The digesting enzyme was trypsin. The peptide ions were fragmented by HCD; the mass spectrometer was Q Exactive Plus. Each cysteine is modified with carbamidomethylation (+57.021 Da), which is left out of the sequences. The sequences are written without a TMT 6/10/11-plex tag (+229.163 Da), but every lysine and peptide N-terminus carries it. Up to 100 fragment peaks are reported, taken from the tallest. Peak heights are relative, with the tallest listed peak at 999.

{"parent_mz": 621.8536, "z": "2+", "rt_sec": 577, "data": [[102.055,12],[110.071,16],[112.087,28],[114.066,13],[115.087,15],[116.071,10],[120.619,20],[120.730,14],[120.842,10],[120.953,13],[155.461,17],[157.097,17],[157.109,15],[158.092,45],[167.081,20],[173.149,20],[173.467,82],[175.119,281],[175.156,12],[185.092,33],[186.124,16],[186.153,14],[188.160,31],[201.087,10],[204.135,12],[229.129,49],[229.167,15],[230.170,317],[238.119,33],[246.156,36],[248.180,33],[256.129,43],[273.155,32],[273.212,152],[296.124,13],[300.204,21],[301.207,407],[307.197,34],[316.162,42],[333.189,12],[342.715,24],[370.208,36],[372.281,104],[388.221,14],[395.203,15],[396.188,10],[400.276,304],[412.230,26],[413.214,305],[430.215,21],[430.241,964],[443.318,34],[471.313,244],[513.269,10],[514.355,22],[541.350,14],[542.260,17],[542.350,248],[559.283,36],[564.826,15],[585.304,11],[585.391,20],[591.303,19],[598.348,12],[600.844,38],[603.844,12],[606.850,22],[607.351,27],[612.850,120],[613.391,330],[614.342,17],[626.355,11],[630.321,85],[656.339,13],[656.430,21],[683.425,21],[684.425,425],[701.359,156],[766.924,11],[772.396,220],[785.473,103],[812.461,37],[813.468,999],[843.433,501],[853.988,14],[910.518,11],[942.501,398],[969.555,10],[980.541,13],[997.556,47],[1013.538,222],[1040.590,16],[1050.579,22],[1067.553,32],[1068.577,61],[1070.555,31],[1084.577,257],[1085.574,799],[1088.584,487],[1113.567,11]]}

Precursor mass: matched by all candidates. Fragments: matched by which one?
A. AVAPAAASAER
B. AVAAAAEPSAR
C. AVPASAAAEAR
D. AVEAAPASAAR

B, that is, AVAAAAEPSAR. Matched b and y ions per candidate: 8 for A, 19 for B, 8 for C and 8 for D.

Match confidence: very high
Peak labels: 813.468: b7; 430.241: y4; 843.433: y9; 684.425: b6; 301.207: b1; 942.501: y10; 613.391: b5; 230.170: intact tag; 413.214: y4-17; 400.276: b2; 175.119: y1; 542.350: b4; 471.313: b3; 772.396: y8; 701.359: y7; 273.212: a1; 612.850: precursor-18^2; 372.281: a2; 785.473: a7; 630.321: y6; 229.129: y2-17; 997.556: b9; 158.092: y1-17; 256.129: internal PSA; 316.162: y3-17; 246.156: y2; 559.283: y5; 443.318: a3; 238.119: internal PSA-18; 185.092: internal PS; 112.087: imm. R-17; 412.230: y4-18; 514.355: a4; 1050.579: b10-18; 656.430: a6; 585.391: a5; 167.081: internal PS-18; 157.097: internal PS-28; 542.260: y5-17; 157.109: y1-18; 102.055: imm. E; 333.189: y3; 910.518: b8; 201.087: internal AE; 969.555: a9